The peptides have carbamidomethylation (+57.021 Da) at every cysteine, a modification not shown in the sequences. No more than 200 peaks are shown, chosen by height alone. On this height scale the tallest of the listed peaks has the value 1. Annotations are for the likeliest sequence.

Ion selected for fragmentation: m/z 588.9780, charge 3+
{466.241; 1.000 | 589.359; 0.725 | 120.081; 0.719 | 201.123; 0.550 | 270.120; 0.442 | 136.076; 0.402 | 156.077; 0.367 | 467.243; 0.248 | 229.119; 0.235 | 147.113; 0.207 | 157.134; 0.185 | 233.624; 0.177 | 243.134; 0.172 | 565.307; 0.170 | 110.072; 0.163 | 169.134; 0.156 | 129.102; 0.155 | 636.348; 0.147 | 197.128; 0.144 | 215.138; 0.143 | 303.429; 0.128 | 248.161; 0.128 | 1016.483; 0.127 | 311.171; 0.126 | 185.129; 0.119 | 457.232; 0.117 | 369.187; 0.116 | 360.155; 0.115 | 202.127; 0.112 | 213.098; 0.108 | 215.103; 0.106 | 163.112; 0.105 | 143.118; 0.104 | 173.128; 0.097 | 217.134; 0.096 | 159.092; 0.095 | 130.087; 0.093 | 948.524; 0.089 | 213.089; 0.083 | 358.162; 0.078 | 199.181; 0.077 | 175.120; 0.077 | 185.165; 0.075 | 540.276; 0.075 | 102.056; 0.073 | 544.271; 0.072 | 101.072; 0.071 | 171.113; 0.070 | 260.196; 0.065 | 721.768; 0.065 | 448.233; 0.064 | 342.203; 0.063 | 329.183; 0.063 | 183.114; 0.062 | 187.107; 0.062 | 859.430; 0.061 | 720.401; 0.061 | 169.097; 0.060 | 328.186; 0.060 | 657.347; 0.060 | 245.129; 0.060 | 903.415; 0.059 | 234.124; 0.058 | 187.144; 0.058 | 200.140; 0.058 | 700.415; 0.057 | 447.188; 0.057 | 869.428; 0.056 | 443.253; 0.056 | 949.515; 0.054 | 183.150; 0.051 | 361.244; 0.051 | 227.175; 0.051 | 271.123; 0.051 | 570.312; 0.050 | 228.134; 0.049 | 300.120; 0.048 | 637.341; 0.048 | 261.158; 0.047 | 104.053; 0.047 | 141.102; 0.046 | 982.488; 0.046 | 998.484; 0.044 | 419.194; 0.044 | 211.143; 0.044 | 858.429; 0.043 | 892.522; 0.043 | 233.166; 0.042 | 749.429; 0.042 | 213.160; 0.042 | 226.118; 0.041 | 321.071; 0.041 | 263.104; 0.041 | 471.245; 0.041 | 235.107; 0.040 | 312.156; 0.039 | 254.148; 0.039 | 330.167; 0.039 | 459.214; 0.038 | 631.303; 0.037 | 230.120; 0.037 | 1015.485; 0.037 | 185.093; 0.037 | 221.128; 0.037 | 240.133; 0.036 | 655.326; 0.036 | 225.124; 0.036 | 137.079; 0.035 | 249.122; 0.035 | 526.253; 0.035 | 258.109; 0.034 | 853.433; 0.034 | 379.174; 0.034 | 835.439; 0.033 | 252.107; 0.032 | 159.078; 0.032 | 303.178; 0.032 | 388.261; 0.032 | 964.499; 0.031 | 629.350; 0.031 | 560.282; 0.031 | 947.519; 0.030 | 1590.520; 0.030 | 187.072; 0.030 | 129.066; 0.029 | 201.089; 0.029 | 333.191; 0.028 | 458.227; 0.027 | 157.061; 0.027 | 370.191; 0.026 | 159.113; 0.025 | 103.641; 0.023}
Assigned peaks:
y1 156.077
y2 213.098
y3 270.120
y4 369.187
y5 466.241
y5^2 233.624
y6 565.307
y7 636.348
y8 749.429
b2 215.103
b3 328.186
b4 457.232
b5 570.312
b6 657.347
b8 869.428
b9 1016.483
y3-H2O 252.107
b9-H2O 998.484
a2 187.107
a6 629.350
internal PVG 254.148
internal SPD 300.120
internal PVGG 311.171
internal EIS-H2O 312.156
internal EIS 330.167
internal DLE 358.162
internal PDF 360.155
internal LEIS 443.253
internal SPDF 447.188
internal DLEI 471.245
immonium E 102.056
immonium H 110.072
immonium F 120.081
y5^2 iso1 234.124
y3 iso1 271.123
y4 iso1 370.191
y5 iso1 467.243
Best match: VDLEISPDFLAVPVGGH
P(correct): 0.99
Modifications: none | Molecular formula: C81H125N19O25 | Calculated mass: 1763.9094 Da | Precursor mass error: +1.6 ppm | Share of listed intensity explained: 41% | Backbone bonds with an ion: 14 of 16 | Protein match: Pregnancy zone protein (Pzp, Q61838) | Protein positions: 838-854 | Observed mass: 1763.912 Da | Stretches of unproven order: V1-D2, P7-D8

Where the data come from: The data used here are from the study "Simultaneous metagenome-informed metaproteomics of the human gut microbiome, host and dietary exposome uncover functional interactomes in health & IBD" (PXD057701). The study's record names Homo sapiens and Mus musculus. Digested with trypsin. MS/MS fragmentation: HCD.